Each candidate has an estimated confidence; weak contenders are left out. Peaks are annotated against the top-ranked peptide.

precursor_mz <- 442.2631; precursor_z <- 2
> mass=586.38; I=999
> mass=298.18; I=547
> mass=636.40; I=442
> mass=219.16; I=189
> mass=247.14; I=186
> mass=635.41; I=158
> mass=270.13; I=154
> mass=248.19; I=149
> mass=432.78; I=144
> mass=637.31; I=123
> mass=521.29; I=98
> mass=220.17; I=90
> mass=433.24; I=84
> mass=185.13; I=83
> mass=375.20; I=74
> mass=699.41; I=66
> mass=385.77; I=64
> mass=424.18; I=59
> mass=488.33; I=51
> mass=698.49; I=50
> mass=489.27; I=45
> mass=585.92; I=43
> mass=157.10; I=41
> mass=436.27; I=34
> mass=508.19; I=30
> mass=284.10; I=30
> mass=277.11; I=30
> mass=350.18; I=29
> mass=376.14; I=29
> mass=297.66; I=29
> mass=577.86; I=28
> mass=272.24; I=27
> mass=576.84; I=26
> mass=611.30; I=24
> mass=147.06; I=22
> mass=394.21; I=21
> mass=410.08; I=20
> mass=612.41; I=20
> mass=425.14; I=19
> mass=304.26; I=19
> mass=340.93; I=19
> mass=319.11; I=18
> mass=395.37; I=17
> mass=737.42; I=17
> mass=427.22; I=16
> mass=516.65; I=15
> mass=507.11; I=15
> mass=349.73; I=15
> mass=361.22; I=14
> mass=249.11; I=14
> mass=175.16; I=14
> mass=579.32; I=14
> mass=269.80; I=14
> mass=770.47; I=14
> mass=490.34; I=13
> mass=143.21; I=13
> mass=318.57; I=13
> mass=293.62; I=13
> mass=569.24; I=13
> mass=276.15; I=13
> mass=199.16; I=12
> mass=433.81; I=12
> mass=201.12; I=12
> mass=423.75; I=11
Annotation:
586.38 → y5
298.18 → b3
636.40 → b6
270.13 → a3
248.19 → y2
637.31 → b6 13C
433.24 → precursor-H2O++
185.13 → b2
699.41 → y6
385.77 → y7++
157.10 → a2
147.06 → y1
Peptide: [+42.0106]-AAIPQLTK, 99%
Chemical formula: C40H70N10O12
Monoisotopic mass: 882.5175 Da
Cleavages seen: 5 of 7
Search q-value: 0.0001
Observed mass: 882.512 Da

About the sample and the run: Sample organism: Prymnesium parvum. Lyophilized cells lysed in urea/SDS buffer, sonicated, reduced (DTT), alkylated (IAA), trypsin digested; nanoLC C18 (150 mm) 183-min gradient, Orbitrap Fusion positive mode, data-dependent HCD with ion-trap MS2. enzyme=trypsin. Instrument = Orbitrap Fusion; fragmentation = CID. The fragment scans are low resolution (about ±0.5 m/z).